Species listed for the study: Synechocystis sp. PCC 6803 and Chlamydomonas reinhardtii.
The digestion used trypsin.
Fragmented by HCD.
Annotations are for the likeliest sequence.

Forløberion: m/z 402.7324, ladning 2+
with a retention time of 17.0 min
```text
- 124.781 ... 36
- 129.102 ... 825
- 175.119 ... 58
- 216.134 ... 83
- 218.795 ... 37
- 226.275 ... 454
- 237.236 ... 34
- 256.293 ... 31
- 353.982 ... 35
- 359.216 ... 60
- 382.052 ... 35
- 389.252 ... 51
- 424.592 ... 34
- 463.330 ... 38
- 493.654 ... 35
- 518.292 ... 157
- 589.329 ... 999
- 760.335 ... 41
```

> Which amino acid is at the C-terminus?
Arginine (R)

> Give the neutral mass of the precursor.
From (m/z − 1.00728) × 2 we get 803.450 Da.

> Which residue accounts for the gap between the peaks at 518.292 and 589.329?
Spacing 71.037 -> alanine (A), residue mass 71.037.

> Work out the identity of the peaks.
  175.119 y1 +R
  389.252 y3 +TI
  518.292 y4 +E
  589.329 y5 +A
  359.216 y6++ +K
  216.134 b2 +SK

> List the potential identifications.
SKAETIR
Probability: 0.98
Other contenders: none

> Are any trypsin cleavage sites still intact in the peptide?
1 found, after K2.